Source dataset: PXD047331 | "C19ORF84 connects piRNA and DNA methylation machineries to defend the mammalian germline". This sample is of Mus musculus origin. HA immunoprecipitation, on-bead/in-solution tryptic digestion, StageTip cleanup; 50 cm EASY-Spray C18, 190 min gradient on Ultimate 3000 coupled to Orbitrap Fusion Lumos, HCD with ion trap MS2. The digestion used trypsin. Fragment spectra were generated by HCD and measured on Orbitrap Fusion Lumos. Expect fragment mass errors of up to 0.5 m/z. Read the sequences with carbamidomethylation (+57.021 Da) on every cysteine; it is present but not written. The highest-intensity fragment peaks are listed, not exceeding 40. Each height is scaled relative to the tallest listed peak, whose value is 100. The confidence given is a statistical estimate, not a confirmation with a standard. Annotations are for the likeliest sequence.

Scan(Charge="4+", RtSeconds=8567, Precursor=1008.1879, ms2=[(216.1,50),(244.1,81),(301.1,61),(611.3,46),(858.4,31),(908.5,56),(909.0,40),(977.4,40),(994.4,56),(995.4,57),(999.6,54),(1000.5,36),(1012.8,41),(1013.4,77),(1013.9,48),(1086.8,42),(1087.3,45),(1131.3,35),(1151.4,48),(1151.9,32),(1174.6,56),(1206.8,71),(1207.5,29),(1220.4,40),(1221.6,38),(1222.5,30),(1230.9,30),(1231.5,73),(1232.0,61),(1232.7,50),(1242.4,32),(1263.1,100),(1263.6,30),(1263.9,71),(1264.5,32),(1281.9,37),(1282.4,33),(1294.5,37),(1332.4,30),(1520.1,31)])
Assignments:
* 1131.3 = y9
* 1294.5 = y10 +Y
* 1086.8 = y17 2+
* 1151.4 = y18 2+ +E
* 1231.5 = y19 2+ +C
* 1281.9 = y20 2+ +T
* 1332.4 = y21 2+ +T
* 1263.1 = y31 3+
* 244.1 = b2 +NE
* 301.1 = b3 +G
* 1220.4 = b11
* 216.1 = a2
* 994.4 = y8 or b9
* 1221.6 = b11 13C
Best match: NEGIDLTHNPEFTTCEFYM[+15.9949]AYADYHDLM[+15.9949]EITEK
ID confidence: good
Mods: oxidation on M19 and oxidation on M28
Elemental formula: C176H253N41O62S3
Precursor mass error: +3.9 ppm
Bonds covered: 10 of 32
Protein match: Lysine--tRNA ligase (Kars1, Q99MN1)
Location: 322-354
Taxon: Mus musculus
Stretches of unproven order: N1-E2, I4-E11, F17-D23, H25-K33